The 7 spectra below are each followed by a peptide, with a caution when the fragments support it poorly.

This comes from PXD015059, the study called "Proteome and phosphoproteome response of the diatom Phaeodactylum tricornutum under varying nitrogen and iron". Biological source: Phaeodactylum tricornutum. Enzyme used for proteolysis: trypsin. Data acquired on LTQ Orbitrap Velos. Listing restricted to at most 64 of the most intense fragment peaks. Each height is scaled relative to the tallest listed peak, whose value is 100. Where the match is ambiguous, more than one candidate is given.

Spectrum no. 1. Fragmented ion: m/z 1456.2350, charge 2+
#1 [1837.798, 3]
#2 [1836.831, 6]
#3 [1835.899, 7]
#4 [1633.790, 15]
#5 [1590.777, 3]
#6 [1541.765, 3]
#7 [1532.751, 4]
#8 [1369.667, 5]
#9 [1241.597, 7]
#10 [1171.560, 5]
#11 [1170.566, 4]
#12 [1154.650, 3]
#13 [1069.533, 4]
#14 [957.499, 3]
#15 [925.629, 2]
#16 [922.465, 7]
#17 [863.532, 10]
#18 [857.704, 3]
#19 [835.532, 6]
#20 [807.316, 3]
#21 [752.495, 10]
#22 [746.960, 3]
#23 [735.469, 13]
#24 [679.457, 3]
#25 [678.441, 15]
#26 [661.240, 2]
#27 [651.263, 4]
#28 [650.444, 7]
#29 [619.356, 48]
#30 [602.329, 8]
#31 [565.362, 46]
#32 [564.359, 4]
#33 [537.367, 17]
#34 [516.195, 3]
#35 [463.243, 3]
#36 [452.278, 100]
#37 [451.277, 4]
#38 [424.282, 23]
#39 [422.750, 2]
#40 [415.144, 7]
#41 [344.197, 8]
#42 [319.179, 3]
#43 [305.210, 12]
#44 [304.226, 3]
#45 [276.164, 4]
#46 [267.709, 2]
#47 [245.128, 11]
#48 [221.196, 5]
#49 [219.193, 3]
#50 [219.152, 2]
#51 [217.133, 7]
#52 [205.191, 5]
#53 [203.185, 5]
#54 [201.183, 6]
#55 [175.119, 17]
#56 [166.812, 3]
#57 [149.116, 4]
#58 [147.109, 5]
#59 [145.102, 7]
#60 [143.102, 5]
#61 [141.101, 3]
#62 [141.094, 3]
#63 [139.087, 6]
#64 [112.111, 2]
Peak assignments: y1 +R = 175.119, y2 +T = 276.164, y5 +PFV = 619.356, y8 +SSE = 922.465, y9 +F = 1069.533, y10 +T = 1170.566, y11 +A = 1241.597, y12 +Q = 1369.667, y13 +Y = 1532.751, y14 +T = 1633.790, b1 +[iTRAQ8plex]-F = 452.278, b2 +L = 565.362, b3 +L = 678.441, b4 +G = 735.469, b5 +Q = 863.532, b11 = 1541.765, y5-17 = 602.329, a1 = 424.282, a2 = 537.367, a3 = 650.444, a5 = 835.532, PF-28 internal = 217.133, PF internal = 245.128, PFV internal = 344.197, PDSD internal = 415.144, PDSDT internal = 516.195, cleaved tag = 305.210, y10 isotope = 1171.560
Top hit: [iTRAQ8plex]-FLLGQPDSDTYQATFSSEPFVTR with an M+1 precursor
Estimated confidence: 0.99
Backbone bonds with an ion: 15 of 22

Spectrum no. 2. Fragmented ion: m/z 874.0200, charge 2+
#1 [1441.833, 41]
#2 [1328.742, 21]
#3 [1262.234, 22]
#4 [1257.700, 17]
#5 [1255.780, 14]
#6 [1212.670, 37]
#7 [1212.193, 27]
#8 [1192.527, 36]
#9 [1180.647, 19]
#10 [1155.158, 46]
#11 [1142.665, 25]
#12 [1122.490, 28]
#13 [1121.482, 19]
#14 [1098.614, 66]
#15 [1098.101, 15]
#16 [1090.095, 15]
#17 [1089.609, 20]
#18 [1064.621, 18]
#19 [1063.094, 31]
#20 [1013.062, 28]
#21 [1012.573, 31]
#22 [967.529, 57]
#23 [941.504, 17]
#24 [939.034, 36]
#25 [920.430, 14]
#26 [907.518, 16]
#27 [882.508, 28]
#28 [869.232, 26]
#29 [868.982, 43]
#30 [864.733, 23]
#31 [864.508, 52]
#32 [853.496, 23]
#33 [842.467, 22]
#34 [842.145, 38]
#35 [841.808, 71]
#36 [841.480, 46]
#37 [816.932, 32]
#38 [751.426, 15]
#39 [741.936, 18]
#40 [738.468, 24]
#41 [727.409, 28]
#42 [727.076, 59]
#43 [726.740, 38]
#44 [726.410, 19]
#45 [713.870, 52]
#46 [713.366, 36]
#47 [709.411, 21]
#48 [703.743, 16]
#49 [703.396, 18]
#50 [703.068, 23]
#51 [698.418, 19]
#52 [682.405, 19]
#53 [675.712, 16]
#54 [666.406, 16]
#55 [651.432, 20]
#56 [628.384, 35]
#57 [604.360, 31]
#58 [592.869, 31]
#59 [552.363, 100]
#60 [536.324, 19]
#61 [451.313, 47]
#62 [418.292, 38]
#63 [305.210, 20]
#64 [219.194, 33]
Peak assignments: y1 +K[iTRAQ8plex] = 451.313, y4 +SGS = 682.405, y6 +SI = 882.508, y8 +FI = 1142.665, y9 +D = 1257.700, y10 +A = 1328.742, b1 +[iTRAQ8plex]-L = 418.292, b3 +AD = 604.360, b4 +F = 751.426, b5 +I = 864.508, b7 +SI = 1064.621, cleaved tag = 305.210
Top hit: [iTRAQ8plex]-LADFISISGSK[iTRAQ8plex] with an M+1 precursor
Estimated confidence: 0.99
Backbone bonds with an ion: 7 of 10

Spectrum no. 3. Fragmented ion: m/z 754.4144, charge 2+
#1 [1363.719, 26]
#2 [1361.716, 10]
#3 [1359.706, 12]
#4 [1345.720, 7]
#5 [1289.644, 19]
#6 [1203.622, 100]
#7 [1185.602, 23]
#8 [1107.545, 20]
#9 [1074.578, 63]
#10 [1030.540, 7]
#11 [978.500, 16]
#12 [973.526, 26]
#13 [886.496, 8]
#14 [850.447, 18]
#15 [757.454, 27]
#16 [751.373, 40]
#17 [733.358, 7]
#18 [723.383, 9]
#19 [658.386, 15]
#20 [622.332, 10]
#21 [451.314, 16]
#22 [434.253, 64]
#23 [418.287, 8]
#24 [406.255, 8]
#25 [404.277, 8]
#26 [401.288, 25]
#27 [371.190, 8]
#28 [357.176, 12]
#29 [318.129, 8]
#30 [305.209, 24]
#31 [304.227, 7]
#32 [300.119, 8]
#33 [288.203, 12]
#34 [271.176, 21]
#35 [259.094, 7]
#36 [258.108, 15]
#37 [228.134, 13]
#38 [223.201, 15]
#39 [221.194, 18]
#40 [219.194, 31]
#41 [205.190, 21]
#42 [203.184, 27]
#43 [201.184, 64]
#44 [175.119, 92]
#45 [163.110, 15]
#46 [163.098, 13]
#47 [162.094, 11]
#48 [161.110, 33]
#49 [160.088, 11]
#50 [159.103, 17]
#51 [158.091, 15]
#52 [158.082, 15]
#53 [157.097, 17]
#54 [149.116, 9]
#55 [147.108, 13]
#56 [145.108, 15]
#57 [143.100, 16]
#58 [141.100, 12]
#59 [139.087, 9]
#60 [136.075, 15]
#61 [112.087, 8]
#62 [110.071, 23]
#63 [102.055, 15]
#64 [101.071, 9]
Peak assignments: y1 +R = 175.119, y2 +L = 288.203, y3 +I = 401.288, y5 +QE = 658.386, y6 +V = 757.454, y7 +Q[Deamidated] = 886.496, y8 +S = 973.526, y9 +T = 1074.578, b1 +[iTRAQ8plex]-E = 434.253, b3 +TS = 622.332, b4 +Q[Deamidated] = 751.373, b5 +V = 850.447, b6 +Q = 978.500, b7 +E = 1107.545, y1-17 = 158.091, y2-17 = 271.176, b4-18 = 733.358, a1 = 406.255, a4 = 723.383, VQ internal = 228.134, QE internal = 258.108, TSQ[Deamidated]-18 internal = 300.119, TSQ[Deamidated] internal = 318.129, Q[Deamidated]VQ internal = 357.176, QEI internal = 371.190, imm(Q) = 101.071, imm(E) = 102.055, imm(R-17) = 112.087, cleaved tag = 305.209
Top hit: [iTRAQ8plex]-ETSQ[Deamidated]VQEILR
Estimated confidence: 0.99
Backbone bonds with an ion: 9 of 9

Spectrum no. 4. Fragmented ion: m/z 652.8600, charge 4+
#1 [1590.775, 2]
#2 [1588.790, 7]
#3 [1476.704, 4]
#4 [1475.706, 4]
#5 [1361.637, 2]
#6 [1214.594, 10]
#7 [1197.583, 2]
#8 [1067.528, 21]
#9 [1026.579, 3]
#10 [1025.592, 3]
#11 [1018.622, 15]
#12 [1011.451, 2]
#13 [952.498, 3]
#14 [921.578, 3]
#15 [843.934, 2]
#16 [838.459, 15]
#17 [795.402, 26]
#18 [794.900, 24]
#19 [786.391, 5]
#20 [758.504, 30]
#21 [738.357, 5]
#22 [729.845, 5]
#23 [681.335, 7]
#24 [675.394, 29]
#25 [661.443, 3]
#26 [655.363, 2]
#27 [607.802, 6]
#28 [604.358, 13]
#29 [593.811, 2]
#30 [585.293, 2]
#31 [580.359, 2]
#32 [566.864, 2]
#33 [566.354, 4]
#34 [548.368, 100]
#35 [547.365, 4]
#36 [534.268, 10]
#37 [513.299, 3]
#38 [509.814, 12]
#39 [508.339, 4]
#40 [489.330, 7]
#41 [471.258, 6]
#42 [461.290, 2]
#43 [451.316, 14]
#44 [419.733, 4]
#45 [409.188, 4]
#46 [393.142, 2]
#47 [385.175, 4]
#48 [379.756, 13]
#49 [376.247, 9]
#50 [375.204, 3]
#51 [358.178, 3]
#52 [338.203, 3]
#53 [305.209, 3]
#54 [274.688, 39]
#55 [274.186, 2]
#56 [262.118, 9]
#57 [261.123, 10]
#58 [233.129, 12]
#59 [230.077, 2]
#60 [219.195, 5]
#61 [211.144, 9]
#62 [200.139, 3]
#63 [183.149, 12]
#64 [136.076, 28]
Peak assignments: y1 +K[iTRAQ8plex] = 451.316, y2 +P = 548.368, y2^2 = 274.688, y4 +PL = 758.504, y4^2 = 379.756, y5^2 +Y = 461.290, y6 +P = 1018.622, y6^2 = 509.814, y7^2 +L = 566.354, b1 +[iTRAQ8plex]-A = 376.247, b2 +L = 489.330, b3 +D = 604.358, b4 +A = 675.394, b5 +Y = 838.459, b6 +N = 952.498, b7 +D = 1067.528, b8 +F = 1214.594, b10 +FN = 1475.706, b11 +L = 1588.790, LP-28 internal = 183.149, LP internal = 211.144, ND internal = 230.077, PY-28 internal = 233.129, PY internal = 261.123, FN internal = 262.118, FNL internal = 375.204, YND internal = 393.142, FFN internal = 409.188, LPYP internal = 471.258, imm(Y) = 136.076, cleaved tag = 305.209, b10 isotope = 1476.704
Top hit: [iTRAQ8plex]-ALDAYNDFFNLPYPLPK[iTRAQ8plex] with an M+2 precursor
Estimated confidence: 0.99
Backbone bonds with an ion: 14 of 16

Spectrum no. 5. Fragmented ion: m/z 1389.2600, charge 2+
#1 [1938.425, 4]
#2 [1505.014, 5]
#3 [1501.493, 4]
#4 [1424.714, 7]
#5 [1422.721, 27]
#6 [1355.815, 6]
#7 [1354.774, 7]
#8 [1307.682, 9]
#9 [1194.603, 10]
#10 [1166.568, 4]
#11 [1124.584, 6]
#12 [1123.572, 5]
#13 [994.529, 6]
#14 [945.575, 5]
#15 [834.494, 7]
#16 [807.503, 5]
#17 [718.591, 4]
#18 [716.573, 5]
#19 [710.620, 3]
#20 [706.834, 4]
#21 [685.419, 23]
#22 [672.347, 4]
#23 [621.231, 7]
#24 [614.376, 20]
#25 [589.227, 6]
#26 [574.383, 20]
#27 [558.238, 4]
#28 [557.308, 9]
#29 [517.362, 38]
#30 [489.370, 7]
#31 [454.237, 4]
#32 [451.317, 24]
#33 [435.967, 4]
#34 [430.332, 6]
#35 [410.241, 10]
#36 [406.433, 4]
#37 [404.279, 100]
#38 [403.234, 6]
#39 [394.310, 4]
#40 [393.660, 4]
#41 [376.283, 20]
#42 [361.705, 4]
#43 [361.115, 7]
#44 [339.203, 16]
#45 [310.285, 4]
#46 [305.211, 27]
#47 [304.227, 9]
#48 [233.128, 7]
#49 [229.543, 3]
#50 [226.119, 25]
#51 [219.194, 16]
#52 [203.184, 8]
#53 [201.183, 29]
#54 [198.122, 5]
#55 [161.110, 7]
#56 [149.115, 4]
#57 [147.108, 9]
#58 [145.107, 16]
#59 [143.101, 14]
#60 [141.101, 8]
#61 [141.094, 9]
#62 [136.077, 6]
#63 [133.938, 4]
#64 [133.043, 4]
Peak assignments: y1 +K[iTRAQ8plex] = 451.317, y2 +Y = 614.376, y3 +A = 685.419, y5 +FI = 945.575, y9 = 1354.774, b1 +[iTRAQ8plex]-V = 404.279, b2 +L = 517.362, b3 +G = 574.383, b5 +PY = 834.494, b6 +C[Carbamidomethyl] = 994.529, b7 +E = 1123.572, b8 +A = 1194.603, b9 +L = 1307.682, b10 +D = 1422.721, a1 = 376.283, a2 = 489.370, PQ-28 internal = 198.122, PQ internal = 226.119, PQL internal = 339.203, C[Carbamidomethyl]EA internal = 361.115, AFIA internal = 403.234, PQLA internal = 410.241, PQLAF internal = 557.308, PYC[Carbamidomethyl]EA internal = 621.231, imm(C(cam)) = 133.043, imm(Y) = 136.077, cleaved tag = 305.211, b7 isotope = 1124.584
Top hit: [iTRAQ8plex]-VLGPYC[Carbamidomethyl]EALDPQLAFIAYK[iTRAQ8plex] with an M+1 precursor
Estimated confidence: 0.98
Backbone bonds with an ion: 13 of 18

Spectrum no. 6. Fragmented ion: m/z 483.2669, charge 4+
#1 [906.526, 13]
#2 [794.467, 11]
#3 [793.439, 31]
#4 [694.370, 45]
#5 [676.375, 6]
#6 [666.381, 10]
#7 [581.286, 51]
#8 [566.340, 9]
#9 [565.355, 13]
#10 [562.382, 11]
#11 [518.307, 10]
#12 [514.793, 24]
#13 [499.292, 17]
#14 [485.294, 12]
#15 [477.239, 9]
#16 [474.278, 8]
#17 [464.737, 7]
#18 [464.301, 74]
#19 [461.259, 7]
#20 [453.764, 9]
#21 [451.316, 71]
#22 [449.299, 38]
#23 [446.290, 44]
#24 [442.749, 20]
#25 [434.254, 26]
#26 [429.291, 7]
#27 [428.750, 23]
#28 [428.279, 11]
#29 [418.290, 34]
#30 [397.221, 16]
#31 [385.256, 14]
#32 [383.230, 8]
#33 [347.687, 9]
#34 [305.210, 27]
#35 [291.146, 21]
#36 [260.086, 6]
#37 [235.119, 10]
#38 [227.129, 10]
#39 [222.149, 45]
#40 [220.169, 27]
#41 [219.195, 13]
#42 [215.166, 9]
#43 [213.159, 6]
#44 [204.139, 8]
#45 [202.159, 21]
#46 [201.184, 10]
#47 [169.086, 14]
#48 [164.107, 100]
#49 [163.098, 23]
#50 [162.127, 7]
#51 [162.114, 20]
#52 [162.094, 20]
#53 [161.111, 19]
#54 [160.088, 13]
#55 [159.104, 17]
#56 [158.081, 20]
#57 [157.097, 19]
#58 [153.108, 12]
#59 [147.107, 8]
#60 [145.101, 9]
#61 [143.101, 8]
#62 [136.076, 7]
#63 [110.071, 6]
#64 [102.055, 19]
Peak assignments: y1 +K[iTRAQ8plex] = 451.316, y2 +N = 565.355, y6^2 = 477.239, b1 +[iTRAQ8plex]-E = 434.254, b2 +M[Oxidation] = 581.286, b3 +I = 694.370, b4 +V = 793.439, b5 +L = 906.526, a3 = 666.381, SGN[Deamidated] internal = 260.086, imm(E) = 102.055, cleaved tag = 305.210
Top hit: [iTRAQ8plex]-EM[Oxidation]IVLASGN[Deamidated]ENK[iTRAQ8plex]
Estimated confidence: 0.55
Other possibilities: [iTRAQ8plex]-EM[Oxidation]IVLASGNENK[iTRAQ8plex] with an M+1 precursor - 0.20; [iTRAQ8plex]-EM[Oxidation]IVLASGNEN[Deamidated]K[iTRAQ8plex] - 0.15

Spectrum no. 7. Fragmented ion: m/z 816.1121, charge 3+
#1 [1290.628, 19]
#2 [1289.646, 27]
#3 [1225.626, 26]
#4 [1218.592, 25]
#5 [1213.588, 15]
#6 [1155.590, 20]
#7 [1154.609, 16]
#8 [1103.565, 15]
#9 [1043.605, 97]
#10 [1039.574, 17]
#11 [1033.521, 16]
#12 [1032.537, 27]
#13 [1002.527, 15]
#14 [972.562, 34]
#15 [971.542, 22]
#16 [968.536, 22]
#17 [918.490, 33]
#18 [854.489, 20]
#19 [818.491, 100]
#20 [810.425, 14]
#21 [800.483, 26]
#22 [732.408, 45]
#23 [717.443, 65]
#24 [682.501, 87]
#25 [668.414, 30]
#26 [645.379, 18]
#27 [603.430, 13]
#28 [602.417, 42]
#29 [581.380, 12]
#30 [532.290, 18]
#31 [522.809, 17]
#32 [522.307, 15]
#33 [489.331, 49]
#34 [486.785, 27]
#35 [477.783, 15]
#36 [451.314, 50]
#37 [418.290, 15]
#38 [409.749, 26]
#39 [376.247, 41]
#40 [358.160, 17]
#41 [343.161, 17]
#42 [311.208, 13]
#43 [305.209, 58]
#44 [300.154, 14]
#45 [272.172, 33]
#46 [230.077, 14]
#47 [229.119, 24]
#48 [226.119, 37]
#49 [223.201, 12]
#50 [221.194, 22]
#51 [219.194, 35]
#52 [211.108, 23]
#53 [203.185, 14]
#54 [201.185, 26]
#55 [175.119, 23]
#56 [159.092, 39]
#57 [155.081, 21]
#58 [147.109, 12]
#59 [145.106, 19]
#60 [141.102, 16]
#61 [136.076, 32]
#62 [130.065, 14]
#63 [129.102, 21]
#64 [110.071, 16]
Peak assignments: y1 +R = 175.119, y2 +P = 272.172, y4 +M[Oxidation]L = 532.290, y5 +I = 645.379, y6 +S = 732.408, y7 +W = 918.490, y8 +N = 1032.537, y9 +A = 1103.565, y10 +N[Deamidated] = 1218.592, y11 +A = 1289.646, b1 +[iTRAQ8plex]-A = 376.247, b2 +L = 489.331, b3 +I = 602.417, b4 +D = 717.443, b5 +T = 818.491, b7 +PG = 972.562, b8 +A = 1043.605, y5-64 = 581.380, y7-64 = 854.489, y8-64 = 968.536, y9-64 = 1039.574, y11-64 = 1225.626, b5-18 = 800.483, PG internal = 155.081, PGA internal = 226.119, ID internal = 229.119, IAN[Deamidated] internal = 300.154, imm(W) = 159.092
Top hit: [iTRAQ8plex]-ALIDTPGAIAN[Deamidated]ANWSIM[Oxidation]LPR with an M+1 precursor
Estimated confidence: 0.85
Other possibilities: other - 0.15
Backbone bonds with an ion: 17 of 19